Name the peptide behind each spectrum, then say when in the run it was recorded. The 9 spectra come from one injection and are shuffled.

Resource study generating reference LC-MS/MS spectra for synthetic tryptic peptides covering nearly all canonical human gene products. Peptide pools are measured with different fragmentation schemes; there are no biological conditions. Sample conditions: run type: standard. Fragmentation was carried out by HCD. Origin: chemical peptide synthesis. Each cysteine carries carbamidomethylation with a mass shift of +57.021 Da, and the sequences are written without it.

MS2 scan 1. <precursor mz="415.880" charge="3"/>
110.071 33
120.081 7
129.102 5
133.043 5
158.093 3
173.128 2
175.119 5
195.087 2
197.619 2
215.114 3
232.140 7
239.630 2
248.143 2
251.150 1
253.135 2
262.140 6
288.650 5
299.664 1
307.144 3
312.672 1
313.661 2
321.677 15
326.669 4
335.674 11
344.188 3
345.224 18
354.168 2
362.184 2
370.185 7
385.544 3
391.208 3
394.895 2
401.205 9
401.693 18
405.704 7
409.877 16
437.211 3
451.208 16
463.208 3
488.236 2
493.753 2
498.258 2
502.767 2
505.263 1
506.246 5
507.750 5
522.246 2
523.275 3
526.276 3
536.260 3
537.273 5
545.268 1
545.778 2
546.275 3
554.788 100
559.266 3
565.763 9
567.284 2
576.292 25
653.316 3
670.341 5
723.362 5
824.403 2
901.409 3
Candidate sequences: {"HGRATFCALGR": 0.99}
Marked peaks:
110.071 33 (imm(H))
120.081 7 (imm(F))
129.102 5 (n/a)
133.043 5 (imm(C(cam)))
158.093 3 (y1-NH3)
173.128 2 (n/a)
175.119 5 (y1)
195.087 2 (b2)
197.619 2 (n/a)
215.114 3 (y2-NH3)
232.140 7 (y2)
239.630 2 (n/a)
248.143 2 (n/a)
251.150 1 (n/a)
253.135 2 (b5-H2O^2)
262.140 6 (b5^2)
288.650 5 (y5^2)
299.664 1 (n/a)
307.144 3 (n/a)
312.672 1 (n/a)
313.661 2 (n/a)
321.677 15 (n/a)
326.669 4 (b6-H2O^2)
335.674 11 (b6^2)
344.188 3 (n/a)
345.224 18 (y3)
354.168 2 (n/a)
362.184 2 (y6^2)
370.185 7 (n/a)
385.544 3 (n/a)
391.208 3 (n/a)
394.895 2 (n/a)
401.205 9 (n/a)
401.693 18 (n/a)
405.704 7 (n/a)
409.877 16 (precursor-H2O^3)
437.211 3 (n/a)
451.208 16 (b8^2)
463.208 3 (n/a)
488.236 2 (n/a)
493.753 2 (n/a)
498.258 2 (n/a)
502.767 2 (n/a)
505.263 1 (b5-H2O)
506.246 5 (b5-NH3)
507.750 5 (b9^2)
522.246 2 (n/a)
523.275 3 (b5)
526.276 3 (y9^2)
536.260 3 (b10^2)
537.273 5 (n/a)
545.268 1 (n/a)
545.778 2 (y10-H2O^2)
546.275 3 (y10-NH3^2)
554.788 100 (y10^2)
559.266 3 (y5-NH3)
565.763 9 (n/a)
567.284 2 (n/a)
576.292 25 (y5)
653.316 3 (b6-NH3)
670.341 5 (b6)
723.362 5 (y6)
824.403 2 (y7)
901.409 3 (b8)
tR = 20.1 min

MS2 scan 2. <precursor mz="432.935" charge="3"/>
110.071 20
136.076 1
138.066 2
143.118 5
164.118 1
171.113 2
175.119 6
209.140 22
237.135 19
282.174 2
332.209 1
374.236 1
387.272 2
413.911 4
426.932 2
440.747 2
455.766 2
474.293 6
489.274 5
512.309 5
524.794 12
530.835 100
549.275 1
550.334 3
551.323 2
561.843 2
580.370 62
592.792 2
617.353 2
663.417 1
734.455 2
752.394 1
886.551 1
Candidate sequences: {"HVLGRALYLVR": 0.99}
Marked peaks:
110.071 20 (imm(H))
136.076 1 (imm(Y))
138.066 2 (n/a)
143.118 5 (internal-LG-CO)
164.118 1 (n/a)
171.113 2 (internal-LG)
175.119 6 (y1)
209.140 22 (a2)
237.135 19 (b2)
282.174 2 (b5^2)
332.209 1 (y5^2)
374.236 1 (b7^2)
387.272 2 (y3)
413.911 4 (n/a)
426.932 2 (precursor-H2O^3)
440.747 2 (n/a)
455.766 2 (b8^2)
474.293 6 (y8^2)
489.274 5 (n/a)
512.309 5 (b9^2)
524.794 12 (n/a)
530.835 100 (y9^2)
549.275 1 (n/a)
550.334 3 (y4)
551.323 2 (n/a)
561.843 2 (b10^2)
580.370 62 (y10^2)
592.792 2 (n/a)
617.353 2 (b6-NH3)
663.417 1 (y5)
734.455 2 (y6)
752.394 1 (n/a)
886.551 1 (n/a)
tR = 32.3 min

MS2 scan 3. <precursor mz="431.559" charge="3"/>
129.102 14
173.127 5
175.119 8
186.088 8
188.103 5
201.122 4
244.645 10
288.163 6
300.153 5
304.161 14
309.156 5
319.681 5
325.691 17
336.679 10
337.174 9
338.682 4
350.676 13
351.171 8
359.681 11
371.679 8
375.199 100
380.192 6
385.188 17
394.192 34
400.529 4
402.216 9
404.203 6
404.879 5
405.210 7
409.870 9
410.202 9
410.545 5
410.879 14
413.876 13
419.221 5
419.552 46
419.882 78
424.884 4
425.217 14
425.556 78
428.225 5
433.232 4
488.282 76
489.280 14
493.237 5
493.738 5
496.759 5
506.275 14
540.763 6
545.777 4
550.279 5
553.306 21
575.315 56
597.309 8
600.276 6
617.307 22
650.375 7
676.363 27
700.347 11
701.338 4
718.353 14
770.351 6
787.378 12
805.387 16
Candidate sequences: {"KLCSQTSLAER": 0.99}
Marked peaks:
129.102 14 (n/a)
173.127 5 (internal-SL-CO)
175.119 8 (y1)
186.088 8 (n/a)
188.103 5 (y3^2)
201.122 4 (internal-SL)
244.645 10 (y4^2)
288.163 6 (y5^2)
300.153 5 (b5-H2O^2)
304.161 14 (y2)
309.156 5 (b5^2)
319.681 5 (n/a)
325.691 17 (n/a)
336.679 10 (n/a)
337.174 9 (n/a)
338.682 4 (y6^2)
350.676 13 (b6-H2O^2)
351.171 8 (b6-NH3^2)
359.681 11 (b6^2)
371.679 8 (n/a)
375.199 100 (y3)
380.192 6 (n/a)
385.188 17 (b3-NH3)
394.192 34 (b7-H2O^2)
400.529 4 (n/a)
402.216 9 (b3)
404.203 6 (n/a)
404.879 5 (n/a)
405.210 7 (n/a)
409.870 9 (n/a)
410.202 9 (n/a)
410.545 5 (n/a)
410.879 14 (n/a)
413.876 13 (n/a)
419.221 5 (n/a)
419.552 46 (n/a)
419.882 78 (n/a)
424.884 4 (n/a)
425.217 14 (n/a)
425.556 78 (precursor-H2O^3)
428.225 5 (n/a)
433.232 4 (n/a)
488.282 76 (y4)
489.280 14 (n/a)
493.237 5 (n/a)
493.738 5 (n/a)
496.759 5 (n/a)
506.275 14 (n/a)
540.763 6 (n/a)
545.777 4 (n/a)
550.279 5 (n/a)
553.306 21 (n/a)
575.315 56 (y5)
597.309 8 (n/a)
600.276 6 (b5-NH3)
617.307 22 (b5)
650.375 7 (n/a)
676.363 27 (y6)
700.347 11 (b6-H2O)
701.338 4 (n/a)
718.353 14 (b6)
770.351 6 (n/a)
787.378 12 (b7-H2O)
805.387 16 (b7)
tR = 17.7 min

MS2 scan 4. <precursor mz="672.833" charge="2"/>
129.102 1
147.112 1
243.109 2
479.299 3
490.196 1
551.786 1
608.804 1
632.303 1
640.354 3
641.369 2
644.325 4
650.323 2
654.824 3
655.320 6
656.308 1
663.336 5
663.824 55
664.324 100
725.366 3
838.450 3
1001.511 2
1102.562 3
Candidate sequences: {"QNTYIMDKGFK": 0.99}
Marked peaks:
129.102 1 (y1-H2O)
147.112 1 (y1)
243.109 2 (b2)
479.299 3 (y4)
490.196 1 (b4-NH3)
551.786 1 (y9^2)
608.804 1 (y10^2)
632.303 1 (n/a)
640.354 3 (n/a)
641.369 2 (n/a)
644.325 4 (n/a)
650.323 2 (n/a)
654.824 3 (n/a)
655.320 6 (n/a)
656.308 1 (n/a)
663.336 5 (n/a)
663.824 55 (precursor-H2O^2)
664.324 100 (precursor-NH3^2)
725.366 3 (y6)
838.450 3 (y7)
1001.511 2 (y8)
1102.562 3 (y9)
tR = 27.7 min

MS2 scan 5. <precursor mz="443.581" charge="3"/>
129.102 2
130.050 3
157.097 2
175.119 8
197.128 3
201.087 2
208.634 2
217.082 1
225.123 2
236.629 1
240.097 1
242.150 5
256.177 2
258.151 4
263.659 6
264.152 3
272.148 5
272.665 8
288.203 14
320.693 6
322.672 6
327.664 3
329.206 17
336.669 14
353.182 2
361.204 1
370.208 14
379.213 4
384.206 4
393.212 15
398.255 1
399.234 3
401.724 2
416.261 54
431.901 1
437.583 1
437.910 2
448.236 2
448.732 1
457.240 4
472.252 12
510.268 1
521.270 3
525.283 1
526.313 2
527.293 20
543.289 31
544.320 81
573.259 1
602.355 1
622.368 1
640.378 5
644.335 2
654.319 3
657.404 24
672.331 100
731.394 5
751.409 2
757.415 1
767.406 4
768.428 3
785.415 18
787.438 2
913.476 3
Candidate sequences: {"VRSEAELQQLR": 0.99}
Marked peaks:
129.102 2 (n/a)
130.050 3 (n/a)
157.097 2 (n/a)
175.119 8 (y1)
197.128 3 (n/a)
201.087 2 (internal-EA)
208.634 2 (y3^2)
217.082 1 (internal-SE)
225.123 2 (n/a)
236.629 1 (b4^2)
240.097 1 (n/a)
242.150 5 (internal-LQ)
256.177 2 (b2)
258.151 4 (n/a)
263.659 6 (n/a)
264.152 3 (y4-NH3^2)
272.148 5 (b5^2)
272.665 8 (y4^2)
288.203 14 (y2)
320.693 6 (y5-NH3^2)
322.672 6 (n/a)
327.664 3 (b6-H2O^2)
329.206 17 (y5^2)
336.669 14 (b6^2)
353.182 2 (n/a)
361.204 1 (n/a)
370.208 14 (internal-LQQ)
379.213 4 (n/a)
384.206 4 (b7-H2O^2)
393.212 15 (b7^2)
398.255 1 (n/a)
399.234 3 (y3-NH3)
401.724 2 (n/a)
416.261 54 (y3)
431.901 1 (n/a)
437.583 1 (n/a)
437.910 2 (precursor-NH3^3)
448.236 2 (b8-H2O^2)
448.732 1 (b8-NH3^2)
457.240 4 (b8^2)
472.252 12 (b4)
510.268 1 (n/a)
521.270 3 (b9^2)
525.283 1 (b5-H2O)
526.313 2 (y4-H2O)
527.293 20 (y4-NH3)
543.289 31 (b5)
544.320 81 (y4)
573.259 1 (n/a)
602.355 1 (n/a)
622.368 1 (n/a)
640.378 5 (y5-NH3)
644.335 2 (a6)
654.319 3 (b6-H2O)
657.404 24 (y5)
672.331 100 (b6)
731.394 5 (n/a)
751.409 2 (n/a)
757.415 1 (a7)
767.406 4 (b7-H2O)
768.428 3 (n/a)
785.415 18 (b7)
787.438 2 (n/a)
913.476 3 (b8)
tR = 23.4 min

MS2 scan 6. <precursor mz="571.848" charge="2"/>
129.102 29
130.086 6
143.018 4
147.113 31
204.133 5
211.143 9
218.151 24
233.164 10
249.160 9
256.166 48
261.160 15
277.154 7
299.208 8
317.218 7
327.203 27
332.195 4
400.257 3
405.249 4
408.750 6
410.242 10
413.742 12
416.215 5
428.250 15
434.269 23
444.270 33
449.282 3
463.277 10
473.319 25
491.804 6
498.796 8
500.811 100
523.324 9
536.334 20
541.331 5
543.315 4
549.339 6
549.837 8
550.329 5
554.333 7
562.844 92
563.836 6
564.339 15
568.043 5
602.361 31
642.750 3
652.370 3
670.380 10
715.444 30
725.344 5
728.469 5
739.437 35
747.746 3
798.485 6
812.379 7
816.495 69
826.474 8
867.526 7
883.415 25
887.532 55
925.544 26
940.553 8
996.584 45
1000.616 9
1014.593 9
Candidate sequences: {"AALATLERVAK": 0.99}
Marked peaks:
129.102 29 (y1-H2O)
130.086 6 (y1-NH3)
143.018 4 (n/a)
147.113 31 (y1)
204.133 5 (n/a)
211.143 9 (n/a)
218.151 24 (y2)
233.164 10 (n/a)
249.160 9 (n/a)
256.166 48 (b3)
261.160 15 (n/a)
277.154 7 (n/a)
299.208 8 (y3-H2O)
317.218 7 (y3)
327.203 27 (b4)
332.195 4 (n/a)
400.257 3 (a5)
405.249 4 (n/a)
408.750 6 (y7^2)
410.242 10 (b5-H2O)
413.742 12 (b8^2)
416.215 5 (n/a)
428.250 15 (b5)
434.269 23 (n/a)
444.270 33 (y8^2)
449.282 3 (n/a)
463.277 10 (b9^2)
473.319 25 (y4)
491.804 6 (y9-H2O^2)
498.796 8 (b10^2)
500.811 100 (y9^2)
523.324 9 (b6-H2O)
536.334 20 (y10^2)
541.331 5 (b6)
543.315 4 (n/a)
549.339 6 (n/a)
549.837 8 (n/a)
550.329 5 (n/a)
554.333 7 (n/a)
562.844 92 (precursor-H2O^2)
563.836 6 (n/a)
564.339 15 (n/a)
568.043 5 (n/a)
602.361 31 (y5)
642.750 3 (n/a)
652.370 3 (b7-H2O)
670.380 10 (b7)
715.444 30 (y6)
725.344 5 (n/a)
728.469 5 (n/a)
739.437 35 (n/a)
747.746 3 (n/a)
798.485 6 (y7-H2O)
812.379 7 (n/a)
816.495 69 (y7)
826.474 8 (b8)
867.526 7 (n/a)
883.415 25 (n/a)
887.532 55 (y8)
925.544 26 (b9)
940.553 8 (n/a)
996.584 45 (b10)
1000.616 9 (y9)
1014.593 9 (n/a)
tR = 30.0 min

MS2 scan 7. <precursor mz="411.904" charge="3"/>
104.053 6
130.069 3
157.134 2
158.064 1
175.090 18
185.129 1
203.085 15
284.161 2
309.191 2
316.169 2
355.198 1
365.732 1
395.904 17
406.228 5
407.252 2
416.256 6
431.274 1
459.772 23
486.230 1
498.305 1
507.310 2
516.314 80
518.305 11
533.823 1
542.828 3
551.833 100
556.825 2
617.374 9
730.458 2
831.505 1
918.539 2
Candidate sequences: {"MALSTIVSQRK": 0.99}
Marked peaks:
104.053 6 (imm(M))
130.069 3 (n/a)
157.134 2 (internal-AL-CO)
158.064 1 (n/a)
175.090 18 (a2)
185.129 1 (internal-AL)
203.085 15 (b2)
284.161 2 (n/a)
309.191 2 (y5^2)
316.169 2 (b3)
355.198 1 (n/a)
365.732 1 (y6^2)
395.904 17 (n/a)
406.228 5 (precursor-NH3^3)
407.252 2 (y7-H2O^2)
416.256 6 (y7^2)
431.274 1 (y3)
459.772 23 (y8^2)
486.230 1 (n/a)
498.305 1 (n/a)
507.310 2 (y9-H2O^2)
516.314 80 (y9^2)
518.305 11 (y4)
533.823 1 (n/a)
542.828 3 (y10-H2O^2)
551.833 100 (y10^2)
556.825 2 (n/a)
617.374 9 (y5)
730.458 2 (y6)
831.505 1 (y7)
918.539 2 (y8)
tR = 30.4 min

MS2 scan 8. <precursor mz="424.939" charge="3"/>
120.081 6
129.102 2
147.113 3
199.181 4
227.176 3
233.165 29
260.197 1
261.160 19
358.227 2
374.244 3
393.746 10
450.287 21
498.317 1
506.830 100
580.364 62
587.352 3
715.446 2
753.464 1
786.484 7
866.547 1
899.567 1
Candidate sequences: {"IFLIAKQQAIK": 0.99}
Marked peaks:
120.081 6 (imm(F))
129.102 2 (y1-H2O)
147.113 3 (y1)
199.181 4 (internal-LI-CO)
227.176 3 (internal-LI)
233.165 29 (a2)
260.197 1 (y2)
261.160 19 (b2)
358.227 2 (y6^2)
374.244 3 (b3)
393.746 10 (y7^2)
450.287 21 (y8^2)
498.317 1 (y9-NH3^2)
506.830 100 (y9^2)
580.364 62 (y10^2)
587.352 3 (y5)
715.446 2 (y6)
753.464 1 (n/a)
786.484 7 (y7)
866.547 1 (n/a)
899.567 1 (y8)
tR = 33.6 min

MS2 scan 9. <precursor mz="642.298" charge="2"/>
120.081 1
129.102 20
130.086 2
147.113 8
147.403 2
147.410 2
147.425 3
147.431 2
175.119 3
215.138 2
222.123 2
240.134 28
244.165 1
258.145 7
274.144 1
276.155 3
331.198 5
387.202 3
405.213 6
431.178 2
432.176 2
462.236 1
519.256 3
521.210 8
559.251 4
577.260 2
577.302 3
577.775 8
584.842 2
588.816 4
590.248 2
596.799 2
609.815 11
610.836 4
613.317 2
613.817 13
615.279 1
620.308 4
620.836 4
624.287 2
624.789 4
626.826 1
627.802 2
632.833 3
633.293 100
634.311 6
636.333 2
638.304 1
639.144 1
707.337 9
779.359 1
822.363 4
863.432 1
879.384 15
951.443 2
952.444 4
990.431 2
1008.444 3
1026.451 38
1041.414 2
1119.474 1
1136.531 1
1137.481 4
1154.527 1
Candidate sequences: {"EKFGDSTGWEK": 0.99}
Marked peaks:
120.081 1 (imm(F))
129.102 20 (y1-H2O)
130.086 2 (y1-NH3)
147.113 8 (y1)
147.403 2 (n/a)
147.410 2 (n/a)
147.425 3 (n/a)
147.431 2 (n/a)
175.119 3 (n/a)
215.138 2 (n/a)
222.123 2 (n/a)
240.134 28 (b2-H2O)
244.165 1 (n/a)
258.145 7 (b2)
274.144 1 (n/a)
276.155 3 (y2)
331.198 5 (n/a)
387.202 3 (b3-H2O)
405.213 6 (b3)
431.178 2 (n/a)
432.176 2 (n/a)
462.236 1 (b4)
519.256 3 (y4)
521.210 8 (n/a)
559.251 4 (b5-H2O)
577.260 2 (b5)
577.302 3 (n/a)
577.775 8 (y10^2)
584.842 2 (n/a)
588.816 4 (n/a)
590.248 2 (n/a)
596.799 2 (n/a)
609.815 11 (n/a)
610.836 4 (n/a)
613.317 2 (n/a)
613.817 13 (n/a)
615.279 1 (n/a)
620.308 4 (y5)
620.836 4 (n/a)
624.287 2 (n/a)
624.789 4 (n/a)
626.826 1 (n/a)
627.802 2 (n/a)
632.833 3 (n/a)
633.293 100 (precursor-H2O^2)
634.311 6 (n/a)
636.333 2 (n/a)
638.304 1 (n/a)
639.144 1 (n/a)
707.337 9 (y6)
779.359 1 (n/a)
822.363 4 (b8)
863.432 1 (n/a)
879.384 15 (y8)
951.443 2 (n/a)
952.444 4 (n/a)
990.431 2 (b9-H2O)
1008.444 3 (b9)
1026.451 38 (y9)
1041.414 2 (n/a)
1119.474 1 (b10-H2O)
1136.531 1 (y10-H2O)
1137.481 4 (b10)
1154.527 1 (n/a)
tR = 24.6 min